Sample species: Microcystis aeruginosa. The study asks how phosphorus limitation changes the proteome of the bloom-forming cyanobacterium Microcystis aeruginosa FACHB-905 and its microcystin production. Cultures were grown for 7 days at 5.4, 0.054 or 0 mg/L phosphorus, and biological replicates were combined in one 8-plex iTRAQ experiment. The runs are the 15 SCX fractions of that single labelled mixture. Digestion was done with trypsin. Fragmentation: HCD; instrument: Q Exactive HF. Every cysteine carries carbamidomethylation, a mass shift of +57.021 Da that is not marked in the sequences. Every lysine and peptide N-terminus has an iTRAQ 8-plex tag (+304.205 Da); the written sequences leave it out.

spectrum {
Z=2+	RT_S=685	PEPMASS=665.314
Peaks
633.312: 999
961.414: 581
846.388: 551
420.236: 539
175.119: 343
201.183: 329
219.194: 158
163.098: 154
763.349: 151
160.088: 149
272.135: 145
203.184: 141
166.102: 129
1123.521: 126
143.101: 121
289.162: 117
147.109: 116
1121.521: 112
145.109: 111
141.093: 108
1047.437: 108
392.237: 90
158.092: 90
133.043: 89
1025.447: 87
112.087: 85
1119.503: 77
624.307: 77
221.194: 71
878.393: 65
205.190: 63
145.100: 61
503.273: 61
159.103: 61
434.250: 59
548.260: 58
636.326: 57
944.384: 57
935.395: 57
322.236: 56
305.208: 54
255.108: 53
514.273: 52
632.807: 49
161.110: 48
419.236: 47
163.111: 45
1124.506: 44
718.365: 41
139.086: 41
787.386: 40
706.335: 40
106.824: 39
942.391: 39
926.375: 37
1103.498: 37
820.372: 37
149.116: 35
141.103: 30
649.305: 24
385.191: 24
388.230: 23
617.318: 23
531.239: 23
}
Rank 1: DM[+15.9949]GGTCVNR - near certain, 99%
Modified residues: oxidation on M2
Calculated monoisotopic mass: 1328.6120 Da
Intensity explained: 49%
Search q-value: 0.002
Source protein: Dihydrolipoyl dehydrogenase (MAE_50450, B0JWY0)
Position in protein: 47-55
Organism: Microcystis aeruginosa
Fragment matches:
mz,ion
112.09,imm(R-NH3)
133.04,imm(C(cam))
158.09,y1-NH3
175.12,y1
272.14,y2-NH3
289.16,y2
388.23,y3
392.24,a1
420.24,b1
503.27,b2-CH4SO
531.24,y4-NH3
548.26,y4
617.32,b4-CH4SO
624.31,b3
633.31,precursor-CH4SO²⁺
649.31,y5
706.34,y6
718.37,b5-CH4SO
763.35,y7
846.39,y8-CH4SO
878.39,b6-CH4SO
942.39,b6